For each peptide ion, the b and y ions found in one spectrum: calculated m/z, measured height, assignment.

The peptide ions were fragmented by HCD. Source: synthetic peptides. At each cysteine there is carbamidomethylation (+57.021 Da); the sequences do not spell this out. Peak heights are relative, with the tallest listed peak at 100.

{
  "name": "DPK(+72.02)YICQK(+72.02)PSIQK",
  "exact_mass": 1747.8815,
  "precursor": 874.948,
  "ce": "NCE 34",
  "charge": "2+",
  "mz": [147.113, 275.171, 413.203, 572.340, 576.266, 689.350, 772.456],
  "relInt": [12, 15, 100, 98, 36, 14, 21],
  "assignment": ["y1", "y2", "b3", "y5", "b4", "b5", "y6"]
}

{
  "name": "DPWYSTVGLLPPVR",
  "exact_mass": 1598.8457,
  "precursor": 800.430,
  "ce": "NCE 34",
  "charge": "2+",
  "mz": [175.119, 213.087, 371.240, 399.166, 468.293, 562.230, 581.377, 649.262, 694.461, 750.309, 751.482, 849.378, 850.551, 906.399, 951.599, 1019.483, 1038.631, 1201.694, 1387.773],
  "relInt": [15, 22, 6, 49, 71, 15, 14, 5, 10, 2, 64, 3, 24, 3, 31, 3, 100, 65, 19],
  "assignment": ["y1", "b2", "y3", "b3", "y4", "b4", "y5", "b5", "y6", "b6", "y7", "b7", "y8", "b8", "y9", "b9", "y10", "y11", "y12"]
}

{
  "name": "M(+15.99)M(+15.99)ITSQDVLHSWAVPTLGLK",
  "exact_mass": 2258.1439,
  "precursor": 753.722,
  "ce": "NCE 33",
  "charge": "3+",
  "mz": [147.113, 260.197, 295.078, 317.218, 408.162, 430.302, 509.210, 604.843, 628.403, 727.471, 766.847, 798.508, 832.462, 875.978, 926.502, 983.044, 984.588, 1071.620, 1208.679],
  "relInt": [34, 6, 60, 31, 13, 10, 6, 20, 100, 16, 8, 14, 6, 20, 55, 34, 28, 47, 31],
  "assignment": ["y1", "y2", "b2", "y3", "b3", "y4", "b4", "y11^2+", "y6", "y7", "b13^2+", "y8", "y15^2+", "y16^2+", "y17^2+", "y18^2+", "y9", "y10", "y11"]
}

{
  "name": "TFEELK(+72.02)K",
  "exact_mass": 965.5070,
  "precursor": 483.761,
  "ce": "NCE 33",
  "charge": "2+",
  "mz": [147.113, 249.123, 295.181, 347.229, 378.166, 460.313, 507.209, 589.356, 718.398, 865.467],
  "relInt": [80, 39, 4, 64, 3, 32, 2, 33, 100, 17],
  "assignment": ["y1", "b2", "y4^2+", "y2", "b3", "y3", "b4", "y4", "y5", "y6"]
}

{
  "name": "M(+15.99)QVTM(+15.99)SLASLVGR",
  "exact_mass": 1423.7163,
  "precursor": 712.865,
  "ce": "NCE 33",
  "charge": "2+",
  "mz": [175.119, 232.140, 276.101, 331.209, 375.170, 475.260, 476.217, 531.325, 602.362, 715.446, 802.478, 949.514, 1050.561, 1149.630],
  "relInt": [100, 19, 28, 6, 25, 13, 10, 10, 17, 7, 16, 8, 27, 17],
  "assignment": ["y1", "y2", "b2", "y3", "b3", "y9^2+", "b4", "y5", "y6", "y7", "y8", "y9", "y10", "y11"]
}

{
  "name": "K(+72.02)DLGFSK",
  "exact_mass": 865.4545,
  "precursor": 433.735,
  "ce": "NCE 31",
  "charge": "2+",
  "mz": [147.113, 234.145, 316.150, 381.213, 429.234, 438.235, 486.256, 551.319, 633.324, 666.346, 720.356],
  "relInt": [53, 73, 70, 14, 22, 54, 6, 82, 13, 100, 1],
  "assignment": ["y1", "y2", "b2", "y3", "b3", "y4", "b4", "y5", "b5", "y6", "b6"]
}

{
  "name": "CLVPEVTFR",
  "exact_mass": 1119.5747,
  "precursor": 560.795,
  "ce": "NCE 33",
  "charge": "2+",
  "mz": [175.119, 274.122, 326.177, 373.190, 374.703, 423.235, 522.303, 651.346, 748.399, 847.467, 960.551],
  "relInt": [11, 42, 3, 13, 8, 2, 9, 3, 100, 24, 2],
  "assignment": ["y1", "b2", "y5^2+", "b3", "y6^2+", "y3", "y4", "y5", "y6", "y7", "y8"]
}